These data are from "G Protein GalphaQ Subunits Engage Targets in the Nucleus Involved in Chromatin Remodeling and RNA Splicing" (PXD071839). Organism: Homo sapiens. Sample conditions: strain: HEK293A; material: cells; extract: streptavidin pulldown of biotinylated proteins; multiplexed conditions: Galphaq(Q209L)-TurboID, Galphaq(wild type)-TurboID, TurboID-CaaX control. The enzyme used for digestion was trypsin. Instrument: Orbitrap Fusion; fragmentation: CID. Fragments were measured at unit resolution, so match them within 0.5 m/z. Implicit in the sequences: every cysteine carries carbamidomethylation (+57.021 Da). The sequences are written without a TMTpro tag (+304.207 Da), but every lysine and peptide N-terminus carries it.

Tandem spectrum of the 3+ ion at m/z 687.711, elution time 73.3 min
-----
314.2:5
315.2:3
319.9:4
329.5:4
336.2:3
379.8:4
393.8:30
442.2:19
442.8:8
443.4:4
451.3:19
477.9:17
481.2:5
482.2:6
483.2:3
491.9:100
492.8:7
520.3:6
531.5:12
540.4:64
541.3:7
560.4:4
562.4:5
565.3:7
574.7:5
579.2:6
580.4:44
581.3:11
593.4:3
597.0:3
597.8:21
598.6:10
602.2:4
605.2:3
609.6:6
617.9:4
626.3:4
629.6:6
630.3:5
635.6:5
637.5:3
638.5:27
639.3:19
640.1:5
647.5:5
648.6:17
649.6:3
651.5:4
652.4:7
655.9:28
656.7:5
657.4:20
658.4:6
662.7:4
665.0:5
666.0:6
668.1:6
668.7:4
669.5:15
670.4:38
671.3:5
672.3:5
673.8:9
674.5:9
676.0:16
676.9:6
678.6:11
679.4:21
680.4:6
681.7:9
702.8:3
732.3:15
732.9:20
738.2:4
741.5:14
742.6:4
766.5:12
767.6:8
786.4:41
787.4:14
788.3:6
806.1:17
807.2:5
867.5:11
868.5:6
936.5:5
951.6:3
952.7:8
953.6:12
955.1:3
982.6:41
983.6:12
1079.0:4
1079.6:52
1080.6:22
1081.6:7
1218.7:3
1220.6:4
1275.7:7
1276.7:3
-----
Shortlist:
- QSHEPVPDTSVEK - 99%
PTMs: only the fixed ones
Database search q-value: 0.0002
Species: Homo sapiens
Measured neutral mass: 2060.111 Da
Fragment ions: 393.8 -> b4++; 442.2 -> b5++; 451.3 -> y1; 491.9 -> y6++ or b6++; 520.3 -> b2; 531.5 -> b7-H2O++ or y7-H2O++; 540.4 -> y7++ or b7++; 562.4 -> y2-H2O; 580.4 -> y2; 581.3 -> y2 iso1; 597.8 -> b8++; 638.5 -> y9++; 648.6 -> b9++; 657.4 -> b3; 658.4 -> b3 iso1; 679.4 -> y3; 680.4 -> y3 iso1; 681.7 -> precursor-H2O+++; 741.5 -> b11++; 766.5 -> y4; 786.4 -> b4; 787.4 -> b4 iso1; 806.1 -> b12++ or y12-H2O++; 867.5 -> y5; 868.5 -> y5 iso1; 982.6 -> y6 or b6; 1079.6 -> y7 or b7; 1275.7 -> y9; 1276.7 -> y9 iso1